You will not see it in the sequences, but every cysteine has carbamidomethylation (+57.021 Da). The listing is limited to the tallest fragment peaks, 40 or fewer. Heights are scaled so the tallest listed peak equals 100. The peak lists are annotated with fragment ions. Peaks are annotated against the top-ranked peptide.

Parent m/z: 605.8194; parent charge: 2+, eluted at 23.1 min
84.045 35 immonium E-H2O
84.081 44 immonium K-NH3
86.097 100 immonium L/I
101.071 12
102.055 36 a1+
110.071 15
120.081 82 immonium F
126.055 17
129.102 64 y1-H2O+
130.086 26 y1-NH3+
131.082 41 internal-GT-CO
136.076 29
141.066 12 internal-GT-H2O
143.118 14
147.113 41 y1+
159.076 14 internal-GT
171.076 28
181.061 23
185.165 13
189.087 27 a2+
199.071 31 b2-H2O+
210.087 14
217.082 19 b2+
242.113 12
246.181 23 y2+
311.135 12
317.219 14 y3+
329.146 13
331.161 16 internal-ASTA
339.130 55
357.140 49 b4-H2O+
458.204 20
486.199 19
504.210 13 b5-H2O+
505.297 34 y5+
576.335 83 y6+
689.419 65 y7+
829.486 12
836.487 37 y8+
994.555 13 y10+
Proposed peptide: ESGTFLASTAVK (secure)
Modified residues: none | Formula: C53H87N13O19 | Calculated monoisotopic mass: 1209.6241 Da | Precursor mass error: +0.1 ppm | Explained intensity: 75% | Bond coverage: 8 of 11 | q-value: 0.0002 | Observed mass: 1209.624 Da | Order not shown by the fragments: E1-S2, G3-T4, S8-T9

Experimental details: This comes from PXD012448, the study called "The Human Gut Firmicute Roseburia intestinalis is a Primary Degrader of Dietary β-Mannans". This one is from Roseburia intestinalis L1-82. Experimental condition: strain: L1-82; genome: PRJNA30005; medium: YCFA with 0.5% acetylated galactoglucomannan; time: mid-exponential phase. The sample was digested using trypsin. MS2 spectra: HCD, acquired on Q Exactive.